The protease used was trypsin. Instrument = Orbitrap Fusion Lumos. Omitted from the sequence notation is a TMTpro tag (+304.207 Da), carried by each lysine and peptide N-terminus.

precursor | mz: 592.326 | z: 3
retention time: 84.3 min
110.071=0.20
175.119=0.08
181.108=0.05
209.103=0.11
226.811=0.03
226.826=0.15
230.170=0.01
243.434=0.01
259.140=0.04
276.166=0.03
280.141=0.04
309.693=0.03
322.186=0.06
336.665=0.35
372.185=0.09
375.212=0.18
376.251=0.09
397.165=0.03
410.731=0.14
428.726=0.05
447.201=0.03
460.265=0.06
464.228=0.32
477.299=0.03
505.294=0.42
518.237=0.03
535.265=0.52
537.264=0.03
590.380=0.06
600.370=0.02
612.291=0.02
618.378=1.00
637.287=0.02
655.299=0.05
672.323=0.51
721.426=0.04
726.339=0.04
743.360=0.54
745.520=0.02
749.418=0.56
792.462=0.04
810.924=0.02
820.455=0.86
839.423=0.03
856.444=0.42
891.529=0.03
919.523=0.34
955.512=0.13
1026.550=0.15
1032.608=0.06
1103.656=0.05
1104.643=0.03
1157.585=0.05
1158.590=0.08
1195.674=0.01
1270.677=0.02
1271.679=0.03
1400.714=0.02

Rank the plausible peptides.
#1 AELMAVLAHAGMTR (99%)

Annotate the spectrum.
175.119 [y1] | 276.166 [y2] | 464.228 [y4] | 535.265 [y5] | 672.323 [y6] | 336.665 [y6(2+)] | 743.360 [y7] | 372.185 [y7(2+)] | 856.444 [y8] | 428.726 [y8(2+)] | 955.512 [y9] | 1026.550 [y10] | 1157.585 [y11] | 1270.677 [y12] | 376.251 [b1] | 505.294 [b2] | 618.378 [b3] | 749.418 [b4] | 820.455 [b5] | 919.523 [b6] | 1032.608 [b7] | 259.140 [y2-NH3] | 447.201 [y4-NH3] | 518.237 [y5-NH3] | 655.299 [y6-NH3] | 726.339 [y7-NH3] | 839.423 [y8-NH3] | 600.370 [b3-H2O] | 477.299 [a2] | 590.380 [a3] | 721.426 [a4] | 792.462 [a5] | 891.529 [a6] | 181.108 [AH-CO internal] | 209.103 [AH internal] | 280.141 [AHA internal] | 322.186 [LAH internal] | 397.165 [HAGM internal] | 110.071 [immonium H] | 1158.590 [y11 M+1]